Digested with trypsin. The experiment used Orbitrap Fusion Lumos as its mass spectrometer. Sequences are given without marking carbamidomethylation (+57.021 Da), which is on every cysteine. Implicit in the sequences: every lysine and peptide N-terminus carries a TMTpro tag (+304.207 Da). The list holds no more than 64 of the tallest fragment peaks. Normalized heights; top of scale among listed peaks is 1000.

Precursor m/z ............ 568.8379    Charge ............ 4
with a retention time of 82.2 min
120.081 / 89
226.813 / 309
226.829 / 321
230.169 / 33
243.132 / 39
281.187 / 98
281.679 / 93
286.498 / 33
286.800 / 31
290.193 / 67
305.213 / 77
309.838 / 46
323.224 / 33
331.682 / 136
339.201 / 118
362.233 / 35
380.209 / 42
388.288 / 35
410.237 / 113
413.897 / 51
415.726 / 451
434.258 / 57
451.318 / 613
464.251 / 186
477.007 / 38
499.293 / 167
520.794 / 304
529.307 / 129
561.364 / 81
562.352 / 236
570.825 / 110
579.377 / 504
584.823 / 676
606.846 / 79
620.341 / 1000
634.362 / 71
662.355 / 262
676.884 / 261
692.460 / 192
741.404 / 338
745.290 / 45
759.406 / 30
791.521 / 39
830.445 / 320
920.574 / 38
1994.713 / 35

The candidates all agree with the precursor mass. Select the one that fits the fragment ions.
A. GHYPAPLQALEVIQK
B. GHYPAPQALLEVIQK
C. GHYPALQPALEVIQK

GHYPAPLQALEVIQK, candidate A. The counts of b and y ions that match are 20 for A, 18 for B and 18 for C.

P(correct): 99%
Ions assigned:
mz,ion
620.341,b9++
584.823,b8++
451.318,y1+
579.377,y2+
415.726,b5++
741.404,b11++
830.445,b5+
520.794,b7++
662.355,b3+
676.884,b10++
562.352,y2-NH3+
692.460,y3+
464.251,b6++
499.293,b2+
331.682,b3++
339.201,internal-PLQ
410.237,internal-APLQ
281.679,y2-NH3++
561.364,y2-H2O+
305.213,intact tag
634.362,a3+
290.193,y2++
380.209,b4++
791.521,y4+
243.132,internal-LE
920.574,y5+
362.233,b1+
759.406,b4+